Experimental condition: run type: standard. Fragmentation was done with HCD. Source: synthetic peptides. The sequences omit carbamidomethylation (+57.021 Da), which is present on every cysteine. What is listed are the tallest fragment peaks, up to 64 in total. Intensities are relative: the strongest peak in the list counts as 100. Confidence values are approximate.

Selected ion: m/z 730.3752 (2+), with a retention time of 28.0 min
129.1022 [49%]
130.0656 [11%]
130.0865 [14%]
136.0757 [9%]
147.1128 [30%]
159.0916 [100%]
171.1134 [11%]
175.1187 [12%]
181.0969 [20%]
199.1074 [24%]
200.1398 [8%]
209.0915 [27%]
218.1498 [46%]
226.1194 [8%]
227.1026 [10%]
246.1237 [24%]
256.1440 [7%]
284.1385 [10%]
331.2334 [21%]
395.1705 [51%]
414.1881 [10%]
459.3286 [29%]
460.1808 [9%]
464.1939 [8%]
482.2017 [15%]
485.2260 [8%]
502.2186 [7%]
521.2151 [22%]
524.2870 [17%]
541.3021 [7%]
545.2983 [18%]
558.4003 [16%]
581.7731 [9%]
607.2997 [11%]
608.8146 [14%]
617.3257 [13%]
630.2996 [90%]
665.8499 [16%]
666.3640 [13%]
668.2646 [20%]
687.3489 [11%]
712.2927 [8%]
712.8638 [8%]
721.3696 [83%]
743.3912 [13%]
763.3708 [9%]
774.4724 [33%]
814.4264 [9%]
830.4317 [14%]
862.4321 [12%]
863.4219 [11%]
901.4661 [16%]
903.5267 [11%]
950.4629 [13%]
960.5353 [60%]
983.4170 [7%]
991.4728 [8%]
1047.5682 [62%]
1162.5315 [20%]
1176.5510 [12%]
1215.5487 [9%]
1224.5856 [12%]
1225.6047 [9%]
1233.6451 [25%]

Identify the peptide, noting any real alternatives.
EPWSGESEVKIAK
Posterior probability: 99%

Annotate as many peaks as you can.
147.1128 (y1); 218.1498 (y2); 331.2334 (y3); 459.3286 (y4); 558.4003 (y5); 774.4724 (y7); 960.5353 (y9); 1047.5682 (y10); 524.2870 (y10^2); 1233.6451 (y11); 617.3257 (y11^2); 665.8499 (y12^2); 227.1026 (b2); 129.1022 (y1-H2O); 130.0865 (y1-NH3); 200.1398 (y2-H2O); 608.8146 (y11-NH3^2); 209.0915 (b2-H2O); 395.1705 (b3-H2O); 482.2017 (b4-H2O); 668.2646 (b6-H2O); 983.4170 (b9-H2O); 1224.5856 (b11-H2O); 199.1074 (a2); 721.3696 (prec-H2O^2); 256.1440 (int(PW-CO)); 284.1385 (int(PW)); 460.1808 (int(WSGE)); 159.0916 (imm(W))

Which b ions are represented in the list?
b2.

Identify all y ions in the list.
y1, y2, y3, y4, y5, y7, y9, y10, y11 and y12.

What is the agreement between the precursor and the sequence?
theoretical_mz=730.3750; error=+0.3 ppm.

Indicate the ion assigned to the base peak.
That's imm(W) at m/z 159.0916, in other words the immonium ion of tryptophan.